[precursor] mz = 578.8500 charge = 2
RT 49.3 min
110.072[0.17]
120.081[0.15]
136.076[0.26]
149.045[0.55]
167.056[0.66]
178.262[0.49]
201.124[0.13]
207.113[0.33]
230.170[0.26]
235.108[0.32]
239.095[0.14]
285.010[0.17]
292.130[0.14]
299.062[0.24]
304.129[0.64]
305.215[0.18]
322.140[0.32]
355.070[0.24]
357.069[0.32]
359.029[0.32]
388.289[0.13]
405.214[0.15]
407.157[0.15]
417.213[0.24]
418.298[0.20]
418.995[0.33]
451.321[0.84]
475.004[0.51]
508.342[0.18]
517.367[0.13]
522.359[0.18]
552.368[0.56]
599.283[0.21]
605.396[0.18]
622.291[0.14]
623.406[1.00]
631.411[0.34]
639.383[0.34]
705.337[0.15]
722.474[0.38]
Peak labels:
y1 +K(tmtpro): 451.321
y2 +T: 552.368
y3 +A: 623.406
y4 +V: 722.474
b2 +SF: 235.108
b3 +S: 322.140
y3-H2O: 605.396
b3-H2O: 304.129
b4-H2O: 417.213
a2: 207.113
SL internal: 201.124
Imm-F: 120.081
tag ion: 305.215
First choice: SFSLVATK(tmtpro) (prob. 99%)
Mods: a TMTpro tag on K8 | Calculated mass: 1155.6824 Da | Explained intensity: 43% | Bonds covered: 6 of 7 | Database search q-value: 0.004 | Protein: Tropomodulin-4 (Tmod4, Q9JLH8) | Species: Mus musculus | Order not shown by the fragments: S1-F2

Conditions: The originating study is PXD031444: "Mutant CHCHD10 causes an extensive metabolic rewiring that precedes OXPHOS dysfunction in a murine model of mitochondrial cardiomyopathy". The biological source of the sample is Mus musculus. Recorded for this sample: material: heart. The digesting enzyme was trypsin. The mass spectrometer used was Orbitrap Fusion Lumos, with HCD as the fragmentation method.